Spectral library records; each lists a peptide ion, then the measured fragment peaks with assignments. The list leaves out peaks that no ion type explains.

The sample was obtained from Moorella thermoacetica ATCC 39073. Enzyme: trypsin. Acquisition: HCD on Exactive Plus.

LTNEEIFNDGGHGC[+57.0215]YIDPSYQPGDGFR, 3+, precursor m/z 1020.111
215.139		7.3 = b2
216.098		8.2 = TN internal
226.082		4.9 = NE-H2O internal
244.092		11.8 = NE internal
311.169		6.0 = b3-H2O
329.181		3.2 = b3
345.139		4.6 = TNE internal
355.124		3.5 = NEE-H2O internal
372.177		2.5 = EEI internal
373.134		12.3 = NEE internal
379.208		35.1 = y3
441.198		3.2 = b4-NH3
458.223		7.5 = b4
474.183		5.7 = TNEE internal
476.215		3.9 = PSYQ internal
562.261		5.5 = y10++
569.252		4.4 = b5-H2O
570.240		5.1 = b5-NH3
587.267		10.2 = b5
631.281		4.3 = y6-NH3
648.308		53.8 = y6
700.352		3.2 = b6
758.356		2.8 = y7-H2O
759.345		3.1 = y7-NH3
776.366		11.0 = y7
939.429		9.4 = y8
991.927		6.8 = y18++
1026.456		6.7 = y9
1049.436		4.2 = y19++
1105.512		4.1 = y10-H2O
1123.514		100.0 = y10
1179.992		9.7 = y21++
1238.536		22.5 = y11
1301.055		2.6 = y23++
1351.616		6.3 = y12
1514.702		4.6 = y13
1731.732		9.3 = y15
1935.819		3.5 = b17
Est. probability: 99%

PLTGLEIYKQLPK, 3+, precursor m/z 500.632
129.102		51.5 = y1-H2O
130.086		10.1 = y1-NH3
136.076		41.6 = immonium Y
143.118		32.0 = GL-CO internal
147.113		21.0 = y1
159.076		11.8 = TG internal
171.113		17.8 = GL internal
183.149		100.0 = a2
187.144		10.1 = LT-CO internal
197.128		6.3 = LT-H2O internal
211.144		28.1 = b2
215.139		14.6 = LT internal
226.155		17.7 = y2-H2O
242.150		5.9 = QL internal
243.133		9.8 = LE internal
244.165		68.7 = y2
254.149		11.1 = LTG-H2O internal
272.159		18.0 = LTG internal
292.165		6.7 = YK internal
300.154		10.5 = GLE internal
312.192		7.4 = b3
357.250		14.8 = y3
369.213		7.8 = b4
370.246		9.4 = KQL internal
401.202		18.7 = TGLE internal
445.279		5.5 = y7++
454.303		7.0 = a5
468.282		6.5 = y4-NH3
482.299		7.2 = b5
485.307		11.0 = y4
509.801		8.2 = y8++
533.308		14.6 = IYKQ internal
566.340		7.2 = y9++
593.333		5.9 = b6-H2O
594.852		17.3 = y10++
611.341		14.4 = b6
613.403		19.1 = y5
645.376		36.5 = y11++
701.916		11.7 = y12++
776.464		38.5 = y6
889.551		19.8 = y7
1018.591		16.5 = y8
1188.701		5.4 = y10
Est. probability: 99%

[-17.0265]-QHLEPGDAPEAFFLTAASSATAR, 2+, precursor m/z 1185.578
175.118		8.7 = y1
221.102		10.3 = a2
243.133		3.1 = LE internal
249.097		67.9 = b2
270.107		9.6 = PGD internal
298.139		3.6 = APE internal
334.185		7.2 = a3
341.144		14.9 = PGDA internal
362.180		66.1 = b3
418.241		3.5 = y4
463.228		21.3 = a4
491.223		100.0 = b4
505.271		6.1 = y5
567.240		4.1 = PGDAPE internal
592.302		13.1 = y6
663.339		13.3 = y7
734.375		11.9 = y8
760.321		26.2 = b7
770.389		3.5 = y15++
831.359		19.5 = b8
835.422		22.3 = y9
931.453		4.3 = y19-H2O++
940.460		30.6 = y19++
948.505		18.6 = y10
1095.574		22.3 = y11
1128.500		5.4 = b11
1176.566		5.4 = precursor-H2O++
1242.641		19.7 = y12
1275.562		4.0 = b12
1313.677		14.6 = y13
1422.621		3.5 = b13
1442.723		4.9 = y14
1539.774		72.9 = y15
1610.810		38.7 = y16
1725.825		5.7 = y17
1782.851		5.5 = y18
1879.910		73.0 = y19
2008.966		4.3 = y20
Est. probability: 90%

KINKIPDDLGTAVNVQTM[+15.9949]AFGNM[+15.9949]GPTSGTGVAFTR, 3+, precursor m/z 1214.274
276.166		27.0 = y2
328.112		11.9 = PDD internal
339.202		7.0 = b3-NH3
356.228		15.1 = b3
423.235		36.1 = y3
441.197		8.2 = IPDD internal
469.314		6.5 = INKI internal
484.324		19.8 = b4
494.271		68.5 = y4
569.413		6.3 = a5
579.397		45.4 = b5-H2O
593.341		8.0 = y5
597.408		61.2 = b5
633.854		7.3 = b12++
650.361		36.3 = y6
740.410		13.7 = b14++
751.412		15.7 = y7
789.946		13.0 = b15++
808.432		55.5 = y8
895.462		38.6 = y9
924.511		18.7 = b8
996.509		11.0 = y10
1013.530		7.2 = b19++
1037.601		10.9 = b9
1093.560		45.5 = y11
1150.583		100.0 = y12
1195.677		9.6 = b11
1208.604		6.6 = precursor-NH3+++
1233.620		16.1 = y13-CH4SO
1266.706		14.2 = b12
1297.621		21.3 = y13
1365.770		27.1 = b13
1404.684		39.6 = y15-CH4SO
1411.651		16.0 = y14
1468.681		76.0 = y15
1479.822		14.1 = b14
1551.753		20.2 = y16-CH4SO
1578.887		18.7 = b15
1615.745		35.7 = y16
1622.780		10.8 = y17-CH4SO
1686.783		26.5 = y17
1706.933		16.5 = b16
1833.826		8.5 = y18
1934.881		15.3 = y19
1998.944		9.5 = y20-CH4SO
Est. probability: 99%

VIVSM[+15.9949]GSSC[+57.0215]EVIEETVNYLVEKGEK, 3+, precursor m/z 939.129
213.159		100.0 = b2
235.074		8.5 = SM[+15.9949] internal
243.133		6.9 = IE internal
292.095		5.6 = SM[+15.9949]G internal
312.227		12.2 = b3
316.131		5.0 = VSM[+15.9949]-H2O internal
333.176		23.7 = y3
334.141		5.6 = VSM[+15.9949] internal
461.270		19.2 = y4
590.313		29.4 = y5
689.377		20.7 = y6
802.467		24.4 = y7
825.926		10.2 = y14++
875.470		5.3 = y15++
965.526		17.2 = y8
1020.003		5.2 = y17++
1062.538		10.3 = y9-NH3
1063.523		21.0 = y18++
1066.440		10.2 = b10
1079.570		39.5 = y9
1107.028		6.0 = y19++
1126.529		6.1 = y20-H2O++
1135.545		33.8 = y20++
1165.517		8.5 = b11
1178.646		20.1 = y10
1209.061		5.8 = y21++
1209.570		12.0 = y21++ isotope
1220.581		10.9 = y22-CH4SO++
1252.582		20.4 = y22++
1270.118		5.5 = y23-CH4SO++
1279.689		24.7 = y11
1302.119		8.9 = y23++
1391.704		5.5 = y12-NH3
1408.735		26.2 = y12
1520.748		8.5 = y13-NH3
1537.770		50.1 = y13
1650.858		34.5 = y14
1749.918		10.0 = y15
1878.943		6.3 = y16
Est. probability: 99%